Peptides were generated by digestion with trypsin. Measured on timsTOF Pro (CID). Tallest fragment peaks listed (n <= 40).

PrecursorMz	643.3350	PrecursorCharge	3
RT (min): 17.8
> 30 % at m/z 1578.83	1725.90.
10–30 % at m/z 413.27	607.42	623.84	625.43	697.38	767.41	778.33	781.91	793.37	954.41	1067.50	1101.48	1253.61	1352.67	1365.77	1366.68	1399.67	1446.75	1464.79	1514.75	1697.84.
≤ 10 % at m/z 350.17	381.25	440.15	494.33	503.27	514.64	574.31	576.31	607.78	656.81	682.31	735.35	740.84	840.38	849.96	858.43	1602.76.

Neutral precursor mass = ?
Using (m/z − 1.00728) × 3, the mass is 1926.983 Da.

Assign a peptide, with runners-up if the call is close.
VLLSVLGNHQGAGFANFPS
Confidence: very strong, 99%

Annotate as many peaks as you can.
{"y3": 350.17, "b4": 413.27, "b5-H2O": 494.33, "b6-H2O": 607.42, "b13 2+": 623.84, "b6": 625.43, "y6": 682.31, "b14 2+": 697.38, "y16-NH3 2+": 793.37, "y17 2+": 858.43, "b15": 1464.79, "b16": 1578.83, "y16": 1602.76, "y17-H2O": 1697.84, "b17": 1725.90}